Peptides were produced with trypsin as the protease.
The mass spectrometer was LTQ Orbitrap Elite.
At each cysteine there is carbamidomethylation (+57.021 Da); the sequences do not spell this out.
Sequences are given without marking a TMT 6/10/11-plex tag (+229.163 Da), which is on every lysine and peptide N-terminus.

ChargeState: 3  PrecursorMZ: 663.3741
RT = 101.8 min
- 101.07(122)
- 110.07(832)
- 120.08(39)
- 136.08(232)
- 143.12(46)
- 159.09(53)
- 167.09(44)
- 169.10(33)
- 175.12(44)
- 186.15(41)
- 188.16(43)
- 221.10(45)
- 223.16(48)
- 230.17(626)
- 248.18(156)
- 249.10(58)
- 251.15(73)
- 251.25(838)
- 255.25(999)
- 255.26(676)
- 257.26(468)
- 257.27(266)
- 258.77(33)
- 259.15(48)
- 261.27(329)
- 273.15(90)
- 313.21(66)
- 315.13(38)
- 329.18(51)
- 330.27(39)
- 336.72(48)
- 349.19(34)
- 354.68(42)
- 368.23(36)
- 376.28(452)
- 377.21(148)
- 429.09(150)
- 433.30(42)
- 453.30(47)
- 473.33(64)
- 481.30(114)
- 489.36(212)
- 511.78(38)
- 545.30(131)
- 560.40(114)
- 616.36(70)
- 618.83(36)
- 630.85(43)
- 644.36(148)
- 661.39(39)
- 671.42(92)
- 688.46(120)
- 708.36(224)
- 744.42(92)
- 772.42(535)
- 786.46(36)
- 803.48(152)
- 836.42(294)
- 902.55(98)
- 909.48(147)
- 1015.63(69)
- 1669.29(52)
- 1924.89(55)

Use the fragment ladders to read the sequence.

Charge 3+ and m/z 663.3741 put the neutral mass of the precursor at 1987.100 Da.

y series (read from the C-terminus; start 19.018, water plus a proton):
y1 376.28: +357.26 = K(+229.16)
y2 489.36: +113.08 = L/I
y3 560.40: +71.04 = A
y4 688.46: +128.06 = Q
y5 803.48: +115.02 = D
y6 902.55: +99.07 = V
y7 1015.63: +113.08 = L/I
Gap from the last y ion to MH+: 972.48 = a gap of unknown composition

The b-ion series, read from the N-terminus, with a start of 1.007 (one proton):
b1 377.21: +376.20 = M(+15.99) with the terminal +229.16
b3 545.30: +168.09 = a mass that would fit A + P
b4 708.36: +163.06 = Y
b5 836.42: +128.06 = Q

Joining the ladders at b 836.42 and y 1015.63: 137.07 = H

Together the steps give M[+15.9949][gap 168.09]YQHLVDQALK, with each open stretch written as its mass. I and L are not distinguished.

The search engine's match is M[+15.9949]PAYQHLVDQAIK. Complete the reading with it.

Gap 168.09 -> PA (168.090)
Its calculated mass is 1987.097 Da, and the precursor gives 1987.100.

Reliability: firm, 99%
Interpreted peaks: 101.07 [imm(Q)] | 110.07 [imm(H)] | 136.08 [imm(Y)] | 230.17 [intact tag] | 315.13 [int DQA] | 376.28 [y1] | 377.21 [b1] | 481.30 [b3-CH4SO] | 489.36 [y2] | 545.30 [b3] | 560.40 [y3] | 644.36 [b4-CH4SO] | 671.42 [y4-NH3] | 688.46 [y4] | 708.36 [b4] | 772.42 [b5-CH4SO] | 786.46 [y5-NH3] | 803.48 [y5] | 836.42 [b5] | 902.55 [y6] | 909.48 [b6-CH4SO] | 1015.63 [y7]